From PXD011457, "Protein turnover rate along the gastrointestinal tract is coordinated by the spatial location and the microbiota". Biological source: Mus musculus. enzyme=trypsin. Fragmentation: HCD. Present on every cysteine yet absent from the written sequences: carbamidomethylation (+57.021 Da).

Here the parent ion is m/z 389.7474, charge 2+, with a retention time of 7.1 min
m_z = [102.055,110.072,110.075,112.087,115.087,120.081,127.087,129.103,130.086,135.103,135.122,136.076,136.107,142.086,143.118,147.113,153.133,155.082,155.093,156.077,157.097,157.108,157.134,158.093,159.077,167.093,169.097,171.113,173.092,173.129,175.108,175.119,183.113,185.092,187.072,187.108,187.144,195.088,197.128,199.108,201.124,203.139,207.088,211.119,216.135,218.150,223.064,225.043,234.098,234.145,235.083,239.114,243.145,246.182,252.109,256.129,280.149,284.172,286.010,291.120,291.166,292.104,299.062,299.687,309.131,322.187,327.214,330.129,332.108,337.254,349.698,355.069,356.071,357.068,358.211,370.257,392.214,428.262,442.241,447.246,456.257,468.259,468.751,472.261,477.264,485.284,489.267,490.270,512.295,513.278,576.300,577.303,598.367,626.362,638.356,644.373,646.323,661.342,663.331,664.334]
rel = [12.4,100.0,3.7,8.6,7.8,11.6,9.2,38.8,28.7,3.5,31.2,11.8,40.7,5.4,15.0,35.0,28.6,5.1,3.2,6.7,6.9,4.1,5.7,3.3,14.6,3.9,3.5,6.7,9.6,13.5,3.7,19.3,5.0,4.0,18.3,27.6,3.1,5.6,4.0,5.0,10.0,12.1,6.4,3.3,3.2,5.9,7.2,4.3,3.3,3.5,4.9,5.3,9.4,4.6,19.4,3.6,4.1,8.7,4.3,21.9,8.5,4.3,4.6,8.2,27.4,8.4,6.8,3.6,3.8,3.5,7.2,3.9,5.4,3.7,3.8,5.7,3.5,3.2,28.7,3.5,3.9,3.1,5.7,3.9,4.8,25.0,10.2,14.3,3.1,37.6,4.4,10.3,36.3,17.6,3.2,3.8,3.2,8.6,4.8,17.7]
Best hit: no confident match
Observed mass: 777.480 Da